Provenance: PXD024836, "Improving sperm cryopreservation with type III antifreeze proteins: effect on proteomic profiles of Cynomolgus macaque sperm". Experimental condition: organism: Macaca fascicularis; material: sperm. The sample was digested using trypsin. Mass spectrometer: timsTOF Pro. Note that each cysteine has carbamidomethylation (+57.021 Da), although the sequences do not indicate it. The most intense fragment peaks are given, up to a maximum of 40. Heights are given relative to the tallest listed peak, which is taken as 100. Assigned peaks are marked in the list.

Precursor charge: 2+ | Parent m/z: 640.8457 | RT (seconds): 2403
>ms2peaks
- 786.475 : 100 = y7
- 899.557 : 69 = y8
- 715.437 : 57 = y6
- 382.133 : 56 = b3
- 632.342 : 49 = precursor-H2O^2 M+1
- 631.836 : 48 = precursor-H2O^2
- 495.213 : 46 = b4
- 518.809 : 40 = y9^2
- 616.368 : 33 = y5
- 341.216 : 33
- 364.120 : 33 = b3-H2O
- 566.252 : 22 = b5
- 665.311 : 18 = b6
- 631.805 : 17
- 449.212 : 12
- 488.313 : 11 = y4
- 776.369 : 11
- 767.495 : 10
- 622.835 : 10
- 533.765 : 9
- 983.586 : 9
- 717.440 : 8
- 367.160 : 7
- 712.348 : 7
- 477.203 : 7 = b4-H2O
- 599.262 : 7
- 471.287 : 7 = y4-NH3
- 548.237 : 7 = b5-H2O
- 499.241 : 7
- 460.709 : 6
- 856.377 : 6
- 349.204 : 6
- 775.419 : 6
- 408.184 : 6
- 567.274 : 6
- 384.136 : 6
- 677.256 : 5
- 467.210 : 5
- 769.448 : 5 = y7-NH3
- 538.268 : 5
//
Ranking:
1. EDHLAVQSLIR: very strong
Mods: none
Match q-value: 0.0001
Precursor neutral mass: 1279.677 Da
Stretches of unproven order: E1-D2, S8-R11